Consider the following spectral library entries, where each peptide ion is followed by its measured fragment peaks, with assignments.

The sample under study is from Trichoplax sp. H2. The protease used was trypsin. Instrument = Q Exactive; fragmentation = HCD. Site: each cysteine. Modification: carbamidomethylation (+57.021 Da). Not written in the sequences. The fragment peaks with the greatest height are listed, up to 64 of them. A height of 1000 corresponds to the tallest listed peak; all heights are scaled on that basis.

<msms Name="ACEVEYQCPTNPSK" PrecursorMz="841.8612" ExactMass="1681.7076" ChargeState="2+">
<x>120.807 125.612 129.102 133.042 141.066 147.112 155.061 156.129 175.119 204.080 215.048 216.098 232.075 234.144 235.107 270.108 290.080 331.197 361.118 366.173 389.149 400.255 401.258 402.261 460.184 508.176 553.201 574.251 643.340 803.373 830.439 914.401 931.437 1094.498 1223.522 1322.591 1451.645 1458.453 1553.611 1575.009 1670.664</x>
<i>90 87 149 87 201 182 89 86 104 189 532 141 992 166 131 488 146 1000 768 102 141 130 158 188 169 100 88 103 805 517 166 179 226 505 443 191 128 129 135 120 131</i>
<assignment>"" "" "y1-H2O" "immonium C(cam)" "" "y1" "" "" "" "a2" "" "int TN" "b2" "y2" "" "" "int CE" "y3" "b3" "" "int CEV" "" "" "" "b4" "" "" "" "y6" "y7" "" "y8-NH3" "y8" "y9" "y10" "y11" "y12" "" "" "" ""</assignment>
</msms>
Reliability: very strong, 99%

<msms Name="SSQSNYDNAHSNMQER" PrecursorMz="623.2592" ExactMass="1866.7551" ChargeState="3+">
<x>129.066 136.075 138.055 147.076 157.060 171.076 175.071 175.119 181.061 198.088 199.071 202.082 206.335 216.097 225.097 230.077 238.082 250.119 285.120 295.103 313.113 426.206 432.219 442.192 451.200 480.171 486.719 537.254 543.739 559.234 563.264 569.797 576.896 592.254 601.252 605.216 614.295 614.785 632.312 677.299 682.786 739.806 745.392 764.337 765.331 766.318 774.310 774.817 775.310 783.324 788.807 830.824 836.401 838.840 901.391 972.423 1033.479 1086.477 1087.477 1201.497 1364.538</x>
<i>429 323 56 585 351 67 402 514 250 77 93 347 51 349 109 79 88 115 261 83 98 69 112 269 366 66 109 75 369 379 72 86 111 84 348 69 142 96 216 145 536 391 117 1000 376 84 85 306 405 929 86 127 86 343 646 143 80 103 117 99 83</i>
<assignment>"" "immonium Y" "" "a2" "b2-H2O" "" "b2" "y1" "" "int SQ-H2O" "" "int SN" "" "int SQ" "int HS" "int DN" "" "" "b3-H2O" "" "" "" "y3" "y7-H2O^2" "y7^2" "int SNYD" "y8^2" "" "y9^2" "" "y4" "" "" "y10-H2O^2" "y10^2" "" "" "" "" "y5" "y11^2" "y12^2" "" "y6" "" "" "" "y13-NH3^2" "" "y13^2" "" "" "" "y14-NH3^2" "y7" "y8" "" "y9" "y9 isotope" "y10" ""</assignment>
</msms>
Reliability: very strong, 99%

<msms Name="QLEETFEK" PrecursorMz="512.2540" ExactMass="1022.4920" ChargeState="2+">
<x>72.081 74.061 84.045 84.081 86.097 87.056 96.756 101.071 102.055 110.072 115.086 120.081 129.066 129.102 130.086 133.043 136.076 141.066 143.081 143.117 147.113 157.133 171.077 173.128 175.119 185.128 187.144 189.087 196.144 197.128 201.123 214.154 215.138 217.082 224.139 225.123 242.149 249.160 258.108 258.144 261.972 262.139 276.064 276.155 277.155 283.144 292.128 311.139 349.005 364.705 404.226 422.172 423.222 484.269 503.246 524.269 618.359 642.254 653.311 666.328 713.292 746.420 782.357 860.368</x>
<i>142 116 194 201 780 42 69 129 173 56 158 381 56 289 156 53 1000 40 123 40 235 113 47 120 113 46 60 58 69 239 67 78 38 47 47 70 52 244 58 63 41 45 24 50 51 389 44 91 50 53 51 75 47 71 194 69 106 107 42 43 276 82 51 24</i>
<assignment>"" "immonium T" "immonium E-H2O" "immonium K-NH3" "immonium L/I" "" "" "a1" "immonium E" "" "" "immonium F" "" "y1-H2O" "y1-NH3" "" "" "" "" "" "y1" "" "" "" "" "" "" "" "" "" "" "a2" "" "" "b2-H2O" "b2-NH3" "b2" "" "" "y2-H2O" "" "" "" "y2" "" "" "" "" "" "" "" "" "y3" "" "prec-H2O^2" "y4" "" "" "y5" "" "" "" "y6" "b7-NH3"</assignment>
</msms>
Reliability: very strong, 99%